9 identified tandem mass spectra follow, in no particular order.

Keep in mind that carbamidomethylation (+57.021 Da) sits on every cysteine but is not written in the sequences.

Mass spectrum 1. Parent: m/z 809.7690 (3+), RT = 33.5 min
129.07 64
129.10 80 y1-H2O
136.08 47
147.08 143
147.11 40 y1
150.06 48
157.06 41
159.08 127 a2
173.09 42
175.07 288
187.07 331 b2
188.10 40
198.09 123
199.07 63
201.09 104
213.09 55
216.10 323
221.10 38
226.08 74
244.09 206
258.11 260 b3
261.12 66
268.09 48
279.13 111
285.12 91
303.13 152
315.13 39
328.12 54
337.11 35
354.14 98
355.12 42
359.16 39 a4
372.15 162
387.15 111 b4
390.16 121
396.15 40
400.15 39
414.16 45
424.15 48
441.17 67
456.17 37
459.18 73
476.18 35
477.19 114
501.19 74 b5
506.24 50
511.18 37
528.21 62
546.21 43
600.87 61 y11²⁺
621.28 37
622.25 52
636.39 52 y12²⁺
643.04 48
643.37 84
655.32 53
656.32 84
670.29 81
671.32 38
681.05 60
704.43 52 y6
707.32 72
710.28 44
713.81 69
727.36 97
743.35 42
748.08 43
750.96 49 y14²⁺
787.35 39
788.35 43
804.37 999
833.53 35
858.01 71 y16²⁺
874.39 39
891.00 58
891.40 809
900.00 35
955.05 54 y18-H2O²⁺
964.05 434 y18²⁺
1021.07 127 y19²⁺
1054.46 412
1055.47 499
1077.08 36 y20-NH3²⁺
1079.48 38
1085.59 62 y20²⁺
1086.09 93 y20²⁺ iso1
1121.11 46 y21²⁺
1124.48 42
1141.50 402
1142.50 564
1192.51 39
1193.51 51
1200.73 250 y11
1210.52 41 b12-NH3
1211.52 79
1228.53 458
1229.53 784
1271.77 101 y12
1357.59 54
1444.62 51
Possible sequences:
#1 DAAENPDDVTKAPTAVKETKAKK	high, 90%

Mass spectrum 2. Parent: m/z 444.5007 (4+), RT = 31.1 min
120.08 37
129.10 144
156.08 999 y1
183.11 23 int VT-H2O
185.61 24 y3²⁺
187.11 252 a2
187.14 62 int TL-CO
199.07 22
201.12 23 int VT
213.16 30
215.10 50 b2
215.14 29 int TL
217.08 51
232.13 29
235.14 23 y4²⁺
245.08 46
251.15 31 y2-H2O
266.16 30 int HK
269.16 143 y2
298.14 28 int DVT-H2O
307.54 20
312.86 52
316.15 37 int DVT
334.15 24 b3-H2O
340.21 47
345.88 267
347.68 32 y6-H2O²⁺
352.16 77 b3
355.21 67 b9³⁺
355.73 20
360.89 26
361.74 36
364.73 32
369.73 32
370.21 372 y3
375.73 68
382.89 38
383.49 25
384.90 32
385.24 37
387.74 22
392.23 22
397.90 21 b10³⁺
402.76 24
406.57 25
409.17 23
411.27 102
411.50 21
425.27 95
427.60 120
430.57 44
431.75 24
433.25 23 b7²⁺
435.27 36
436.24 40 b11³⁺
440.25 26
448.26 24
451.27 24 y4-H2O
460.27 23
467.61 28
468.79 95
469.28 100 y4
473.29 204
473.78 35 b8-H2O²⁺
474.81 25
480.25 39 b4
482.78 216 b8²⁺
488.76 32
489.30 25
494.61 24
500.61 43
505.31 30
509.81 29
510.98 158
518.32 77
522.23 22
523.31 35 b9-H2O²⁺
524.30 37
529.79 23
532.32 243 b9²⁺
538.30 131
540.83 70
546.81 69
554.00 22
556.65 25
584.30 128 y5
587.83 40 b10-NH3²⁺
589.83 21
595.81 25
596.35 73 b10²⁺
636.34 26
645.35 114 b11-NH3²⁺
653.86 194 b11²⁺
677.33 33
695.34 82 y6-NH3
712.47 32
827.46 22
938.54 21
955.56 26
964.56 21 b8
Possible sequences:
#1 DVHKKKEVVQDVTLH	very high, 99%

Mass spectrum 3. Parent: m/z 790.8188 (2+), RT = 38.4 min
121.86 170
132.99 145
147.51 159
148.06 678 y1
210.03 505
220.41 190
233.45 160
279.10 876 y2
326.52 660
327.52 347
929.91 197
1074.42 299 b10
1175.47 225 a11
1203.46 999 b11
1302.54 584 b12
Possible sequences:
#1 DKEAEGEEGEEVME	high, 90%

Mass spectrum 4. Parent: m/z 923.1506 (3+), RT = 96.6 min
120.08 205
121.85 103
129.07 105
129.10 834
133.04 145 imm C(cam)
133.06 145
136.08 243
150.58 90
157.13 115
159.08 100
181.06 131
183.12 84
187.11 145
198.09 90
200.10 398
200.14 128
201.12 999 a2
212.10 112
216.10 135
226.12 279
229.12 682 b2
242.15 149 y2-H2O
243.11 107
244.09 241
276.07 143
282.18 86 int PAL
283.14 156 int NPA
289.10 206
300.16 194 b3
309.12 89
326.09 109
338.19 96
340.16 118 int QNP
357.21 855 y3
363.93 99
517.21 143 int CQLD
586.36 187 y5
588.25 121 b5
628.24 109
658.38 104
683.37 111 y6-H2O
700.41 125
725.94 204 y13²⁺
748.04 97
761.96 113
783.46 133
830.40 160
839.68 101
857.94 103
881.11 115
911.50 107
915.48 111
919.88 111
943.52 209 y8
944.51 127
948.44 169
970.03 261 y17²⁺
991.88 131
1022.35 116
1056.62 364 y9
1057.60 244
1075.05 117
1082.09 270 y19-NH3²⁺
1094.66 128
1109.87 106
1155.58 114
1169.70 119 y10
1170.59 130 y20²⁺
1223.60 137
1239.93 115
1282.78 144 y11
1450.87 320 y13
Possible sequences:
#1 DIAQCQLDMQNPALILNKDTKPQL	high, 90%

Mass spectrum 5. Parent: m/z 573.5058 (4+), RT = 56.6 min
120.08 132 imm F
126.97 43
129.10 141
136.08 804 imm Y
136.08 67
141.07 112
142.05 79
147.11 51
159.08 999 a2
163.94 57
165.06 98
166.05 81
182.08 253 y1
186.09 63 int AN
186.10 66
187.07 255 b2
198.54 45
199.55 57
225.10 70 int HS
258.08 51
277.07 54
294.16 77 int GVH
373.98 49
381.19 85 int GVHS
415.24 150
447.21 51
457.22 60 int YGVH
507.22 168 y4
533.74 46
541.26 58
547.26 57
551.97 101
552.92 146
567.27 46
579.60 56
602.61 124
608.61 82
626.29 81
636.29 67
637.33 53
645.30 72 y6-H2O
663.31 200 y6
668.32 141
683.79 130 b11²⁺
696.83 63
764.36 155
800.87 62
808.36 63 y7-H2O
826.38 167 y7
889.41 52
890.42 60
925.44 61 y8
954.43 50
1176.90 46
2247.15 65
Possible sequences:
#1 DANDM(ox)FRKNEEVYGVHSTY	high, 90%

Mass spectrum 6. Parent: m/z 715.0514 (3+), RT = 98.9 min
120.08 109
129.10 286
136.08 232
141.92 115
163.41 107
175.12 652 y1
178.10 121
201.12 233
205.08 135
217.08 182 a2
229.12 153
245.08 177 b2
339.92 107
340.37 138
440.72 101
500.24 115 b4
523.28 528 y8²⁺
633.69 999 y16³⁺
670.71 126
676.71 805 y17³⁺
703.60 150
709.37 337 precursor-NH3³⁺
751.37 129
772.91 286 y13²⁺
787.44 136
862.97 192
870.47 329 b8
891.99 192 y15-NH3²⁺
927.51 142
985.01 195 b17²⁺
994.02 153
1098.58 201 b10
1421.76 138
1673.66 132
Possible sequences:
#1 DEVRVSALIDRVCQVVER	high, 90%

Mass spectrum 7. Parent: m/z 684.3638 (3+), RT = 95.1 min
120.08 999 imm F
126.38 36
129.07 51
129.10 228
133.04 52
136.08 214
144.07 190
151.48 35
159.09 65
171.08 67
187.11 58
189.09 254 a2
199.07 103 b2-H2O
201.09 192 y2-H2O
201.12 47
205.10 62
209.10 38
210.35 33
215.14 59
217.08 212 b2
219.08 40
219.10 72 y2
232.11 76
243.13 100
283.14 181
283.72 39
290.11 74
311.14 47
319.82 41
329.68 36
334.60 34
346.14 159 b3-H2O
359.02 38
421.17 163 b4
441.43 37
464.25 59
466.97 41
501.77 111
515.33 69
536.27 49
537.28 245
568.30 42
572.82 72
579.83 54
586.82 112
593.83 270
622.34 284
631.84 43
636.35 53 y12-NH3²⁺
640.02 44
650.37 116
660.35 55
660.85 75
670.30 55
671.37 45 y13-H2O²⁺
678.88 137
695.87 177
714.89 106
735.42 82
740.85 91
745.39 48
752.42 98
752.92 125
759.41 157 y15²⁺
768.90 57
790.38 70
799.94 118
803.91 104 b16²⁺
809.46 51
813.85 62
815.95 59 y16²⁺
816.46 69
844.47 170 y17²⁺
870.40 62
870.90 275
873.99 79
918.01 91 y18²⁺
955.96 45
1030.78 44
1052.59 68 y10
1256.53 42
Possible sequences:
#1 DTFGISAAHVTRAAHALLEA	high, 90%

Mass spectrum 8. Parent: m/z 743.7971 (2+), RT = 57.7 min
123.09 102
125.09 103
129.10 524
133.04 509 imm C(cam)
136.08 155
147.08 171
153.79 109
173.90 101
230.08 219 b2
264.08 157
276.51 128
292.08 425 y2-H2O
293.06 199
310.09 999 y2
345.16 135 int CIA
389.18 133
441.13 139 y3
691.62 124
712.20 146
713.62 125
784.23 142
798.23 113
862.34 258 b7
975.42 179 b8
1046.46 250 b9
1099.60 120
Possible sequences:
#1 DNSEQKCIAMCM	high, 90%

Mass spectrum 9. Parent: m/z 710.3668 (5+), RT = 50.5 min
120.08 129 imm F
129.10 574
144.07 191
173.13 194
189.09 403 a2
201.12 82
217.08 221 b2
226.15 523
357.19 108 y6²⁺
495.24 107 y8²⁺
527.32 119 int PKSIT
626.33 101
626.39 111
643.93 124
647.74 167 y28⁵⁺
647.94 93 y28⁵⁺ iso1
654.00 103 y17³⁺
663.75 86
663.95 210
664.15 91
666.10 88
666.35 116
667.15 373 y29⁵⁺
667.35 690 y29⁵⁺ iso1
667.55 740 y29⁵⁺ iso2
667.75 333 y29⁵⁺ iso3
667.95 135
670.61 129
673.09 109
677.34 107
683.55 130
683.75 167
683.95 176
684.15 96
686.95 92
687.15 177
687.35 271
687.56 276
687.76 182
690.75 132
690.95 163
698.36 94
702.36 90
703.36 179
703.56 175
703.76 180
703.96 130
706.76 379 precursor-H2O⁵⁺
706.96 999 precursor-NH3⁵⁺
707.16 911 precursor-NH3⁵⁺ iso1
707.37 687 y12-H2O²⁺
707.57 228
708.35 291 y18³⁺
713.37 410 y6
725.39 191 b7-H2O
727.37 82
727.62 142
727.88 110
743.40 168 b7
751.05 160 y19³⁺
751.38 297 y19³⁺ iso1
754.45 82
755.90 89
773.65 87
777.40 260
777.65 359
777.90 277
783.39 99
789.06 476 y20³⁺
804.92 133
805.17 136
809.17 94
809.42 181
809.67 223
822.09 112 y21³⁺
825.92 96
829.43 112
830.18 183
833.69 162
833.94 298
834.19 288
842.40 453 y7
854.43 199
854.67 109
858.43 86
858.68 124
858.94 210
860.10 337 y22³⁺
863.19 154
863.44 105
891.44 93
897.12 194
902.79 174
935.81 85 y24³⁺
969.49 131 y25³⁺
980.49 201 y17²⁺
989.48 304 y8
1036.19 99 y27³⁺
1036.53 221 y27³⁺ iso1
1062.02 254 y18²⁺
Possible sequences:
#1 DTPKSITVQNVNKYGNNSRKSQVFESTRHNV	high, 90%

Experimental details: Biological source: Trichoplusia ni. Complexes overexpressed in High Five cells, purified by HisTrap and size-exclusion chromatography; in-solution urea denaturation, DTT/IAA, digestion with trypsin, LysC or AspN (semi-specific N-terminal search); Orbitrap Exploris 480. Experimental condition: strain: High Five cells; material: purified recombinant human UBR4/KCMF1/CALM1 complex with copurified insect proteins; extract: HisTrap affinity and size-exclusion purification. Enzyme: Asp-N. Measured on Orbitrap Exploris 480 (HCD).